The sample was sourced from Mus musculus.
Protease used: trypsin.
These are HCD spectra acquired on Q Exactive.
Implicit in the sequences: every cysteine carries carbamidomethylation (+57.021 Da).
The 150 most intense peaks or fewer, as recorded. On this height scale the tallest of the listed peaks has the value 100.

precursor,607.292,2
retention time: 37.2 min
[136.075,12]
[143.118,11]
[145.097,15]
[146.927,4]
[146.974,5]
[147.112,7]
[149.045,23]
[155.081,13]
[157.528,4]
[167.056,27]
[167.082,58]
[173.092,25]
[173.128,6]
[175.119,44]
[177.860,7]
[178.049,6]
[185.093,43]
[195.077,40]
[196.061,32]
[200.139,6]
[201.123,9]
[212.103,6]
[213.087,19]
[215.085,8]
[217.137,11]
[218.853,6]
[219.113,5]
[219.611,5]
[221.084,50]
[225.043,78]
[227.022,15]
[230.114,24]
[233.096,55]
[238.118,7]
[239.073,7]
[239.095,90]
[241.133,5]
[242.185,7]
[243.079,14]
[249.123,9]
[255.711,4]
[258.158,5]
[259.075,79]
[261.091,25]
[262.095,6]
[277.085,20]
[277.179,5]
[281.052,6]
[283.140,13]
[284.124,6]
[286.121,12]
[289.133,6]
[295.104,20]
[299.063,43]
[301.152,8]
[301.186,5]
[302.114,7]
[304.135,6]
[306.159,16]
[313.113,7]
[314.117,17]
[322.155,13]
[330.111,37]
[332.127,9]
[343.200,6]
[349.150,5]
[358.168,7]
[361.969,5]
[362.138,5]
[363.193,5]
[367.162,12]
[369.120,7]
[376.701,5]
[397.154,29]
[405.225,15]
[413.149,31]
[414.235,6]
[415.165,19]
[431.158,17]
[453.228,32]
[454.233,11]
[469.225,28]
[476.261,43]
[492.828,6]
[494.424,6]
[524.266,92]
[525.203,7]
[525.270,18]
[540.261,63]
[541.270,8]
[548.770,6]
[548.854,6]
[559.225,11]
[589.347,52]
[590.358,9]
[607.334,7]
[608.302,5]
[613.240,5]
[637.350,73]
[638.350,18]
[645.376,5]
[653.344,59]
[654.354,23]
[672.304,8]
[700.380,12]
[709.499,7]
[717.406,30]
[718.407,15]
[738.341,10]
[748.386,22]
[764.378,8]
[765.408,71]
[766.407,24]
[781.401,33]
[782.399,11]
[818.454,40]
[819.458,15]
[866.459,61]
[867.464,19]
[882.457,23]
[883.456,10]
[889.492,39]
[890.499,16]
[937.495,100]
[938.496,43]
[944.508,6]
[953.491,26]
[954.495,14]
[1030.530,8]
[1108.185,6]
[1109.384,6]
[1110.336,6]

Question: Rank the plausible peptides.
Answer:
1. EM(ox)ATQLAFMR (strong)

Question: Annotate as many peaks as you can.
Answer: 175.119 -> y1, 306.159 -> y2, 453.228 -> y3, 524.266 -> y4, 637.350 -> y5, 765.408 -> y6, 866.459 -> y7, 937.495 -> y8, 277.085 -> b2, 289.133 -> y2-17, 748.386 -> y6-17, 213.087 -> b2-64, 259.075 -> b2-18, 284.124 -> b3-64, 330.111 -> b3-18, 431.158 -> b4-18, 672.304 -> b6-18, 283.140 -> int. ATQ-18, 301.152 -> int. ATQ, 343.200 -> int. TQL, 414.235 -> int. ATQL, 454.233 -> y3 isotope, 525.270 -> y4 isotope, 638.350 -> y5 isotope, 766.407 -> y6 isotope, 867.464 -> y7 isotope, 938.496 -> y8 isotope

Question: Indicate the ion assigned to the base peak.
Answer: m/z 937.495 = y8; the last 8 residues (ATQLAFMR), charge 1+.

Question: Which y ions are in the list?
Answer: y1, y2, y3, y4, y5, y6, y7 and y8.

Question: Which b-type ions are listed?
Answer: b2.

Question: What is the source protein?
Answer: Collagen alpha-2(I) chain (Col1a2, Q01149), residues 1255 to 1264.